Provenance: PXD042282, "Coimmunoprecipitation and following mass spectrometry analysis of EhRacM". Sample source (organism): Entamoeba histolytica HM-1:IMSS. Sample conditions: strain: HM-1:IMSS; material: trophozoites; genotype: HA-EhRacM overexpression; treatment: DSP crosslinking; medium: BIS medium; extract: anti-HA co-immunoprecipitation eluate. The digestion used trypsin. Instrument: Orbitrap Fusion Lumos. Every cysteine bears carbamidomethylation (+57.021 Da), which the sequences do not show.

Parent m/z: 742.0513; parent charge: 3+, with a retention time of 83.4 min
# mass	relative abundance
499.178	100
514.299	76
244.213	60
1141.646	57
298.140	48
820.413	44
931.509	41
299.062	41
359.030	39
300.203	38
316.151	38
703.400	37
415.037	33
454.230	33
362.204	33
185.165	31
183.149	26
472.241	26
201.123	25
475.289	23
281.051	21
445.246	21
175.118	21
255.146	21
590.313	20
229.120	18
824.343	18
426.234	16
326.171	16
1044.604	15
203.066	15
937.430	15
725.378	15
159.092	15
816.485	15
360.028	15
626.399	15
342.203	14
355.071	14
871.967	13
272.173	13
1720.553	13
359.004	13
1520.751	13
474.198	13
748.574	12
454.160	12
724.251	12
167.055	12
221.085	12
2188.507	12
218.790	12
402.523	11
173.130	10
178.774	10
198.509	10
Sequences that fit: {"DSIVGIPGDNDPIDIIDISQK": 0.99}
Formula: C96H158N24O36
Theoretical neutral mass: 2223.1271 Da
Intensity explained: 42%
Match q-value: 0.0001
Source protein: inorganic diphosphatase (EHI_124880, C4M982)
Location: 113-133
Taxon: Entamoeba histolytica
Neutral mass: 2223.132 Da
Identified fragments: 499.178 = int. PGDND; 1141.646 = y10; 298.140 = b3-H2O; 820.413 = y15++; 931.509 = y8; 316.151 = b3; 703.400 = y6; 454.230 = b5-H2O; 362.204 = y3; 472.241 = b5; 475.289 = y4; 590.313 = y5; 326.171 = int. DPI; 1044.604 = y9; 203.066 = b2; 816.485 = y7; 342.203 = int. IDI